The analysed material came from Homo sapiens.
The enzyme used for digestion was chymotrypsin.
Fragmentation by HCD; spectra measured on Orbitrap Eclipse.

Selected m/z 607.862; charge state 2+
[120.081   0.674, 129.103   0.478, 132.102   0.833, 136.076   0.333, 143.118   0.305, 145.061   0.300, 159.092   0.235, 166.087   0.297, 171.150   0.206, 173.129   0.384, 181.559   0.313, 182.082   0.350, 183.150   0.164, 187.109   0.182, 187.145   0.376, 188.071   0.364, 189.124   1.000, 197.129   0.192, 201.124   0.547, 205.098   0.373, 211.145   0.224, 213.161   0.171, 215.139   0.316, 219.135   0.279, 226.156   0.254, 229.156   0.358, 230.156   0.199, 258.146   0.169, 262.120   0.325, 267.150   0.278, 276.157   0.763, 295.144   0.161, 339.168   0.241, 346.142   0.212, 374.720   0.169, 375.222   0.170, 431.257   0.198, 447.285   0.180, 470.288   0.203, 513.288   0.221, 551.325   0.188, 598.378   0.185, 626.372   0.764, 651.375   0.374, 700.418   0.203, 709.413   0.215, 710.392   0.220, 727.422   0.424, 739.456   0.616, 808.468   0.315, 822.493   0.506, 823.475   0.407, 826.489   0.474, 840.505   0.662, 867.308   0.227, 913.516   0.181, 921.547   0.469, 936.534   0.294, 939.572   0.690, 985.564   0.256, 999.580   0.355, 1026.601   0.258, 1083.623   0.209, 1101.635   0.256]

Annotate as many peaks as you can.
- y1 +L, 132.102
- y2 +G, 189.124
- y3 +S, 276.157
- y4 +V, 375.222
- y11, 1101.635
- y11^2, 551.325
- b2 +LP, 211.145
- b6, 626.372
- b7 +I, 739.456
- b8 +T, 840.505
- b9 +V, 939.572
- b10 +S, 1026.601
- b11 +G, 1083.623
- y3-H2O, 258.146
- b8-H2O, 822.493
- b8-NH3, 823.475
- a2, 183.150
- a6, 598.378
- int SG, 145.061
- int TV-CO, 173.129
- int VS, 187.109
- int IT-CO, 187.145
- int IT-H2O, 197.129
- int TV, 201.124
- int VI, 213.161
- int IT, 215.139
- int PK, 226.156
- int PKMGV, 513.288

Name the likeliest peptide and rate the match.
1. LPKMGVITVSGL (high)